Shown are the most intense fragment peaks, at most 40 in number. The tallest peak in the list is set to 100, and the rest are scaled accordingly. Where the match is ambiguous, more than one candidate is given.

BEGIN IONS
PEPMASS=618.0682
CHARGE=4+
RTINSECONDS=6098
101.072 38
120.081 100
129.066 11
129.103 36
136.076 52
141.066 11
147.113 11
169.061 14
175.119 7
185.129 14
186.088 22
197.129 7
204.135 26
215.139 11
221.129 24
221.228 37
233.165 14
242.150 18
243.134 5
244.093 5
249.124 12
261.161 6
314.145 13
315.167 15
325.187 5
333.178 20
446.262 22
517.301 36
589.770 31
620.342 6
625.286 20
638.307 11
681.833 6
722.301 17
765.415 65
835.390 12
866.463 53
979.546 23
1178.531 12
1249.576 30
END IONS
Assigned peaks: 147.113 [y1 +K] | 204.135 [y2 +G] | 333.178 [y3 +E] | 446.262 [y4 +L] | 517.301 [y5 +A] | 765.415 [y7 +FT] | 866.463 [y8 +T] | 979.546 [y9 +I] | 186.088 [b2 +AN] | 314.145 [b3 +Q] | 1178.531 [b10] | 589.770 [b10++] | 1249.576 [b11 +A] | 625.286 [b11++] | 681.833 [b12++ +L] | 129.103 [y1-H2O] | 315.167 [y3-H2O] | 169.061 [b2-NH3] | 185.129 [internal AL] | 197.129 [internal TL-H2O] | 215.139 [internal TL] | 221.129 [internal TF-CO] | 242.150 [internal LQ] | 243.134 [internal LE] | 249.124 [internal TF] | 101.072 [Imm-Q] | 120.081 [Imm-F] | 136.076 [Imm-Y]
Sequence: ANQTLKDEYDALQITFTALEGK
Confidence: confident
Elemental formula: C109H173N27O38; Matched intensity: 84%; Source protein: Autophagy-related protein 16-1 (ATG16L1, Q676U5)

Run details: Organism of origin: Homo sapiens. Protease used: trypsin. Fragmentation = HCD.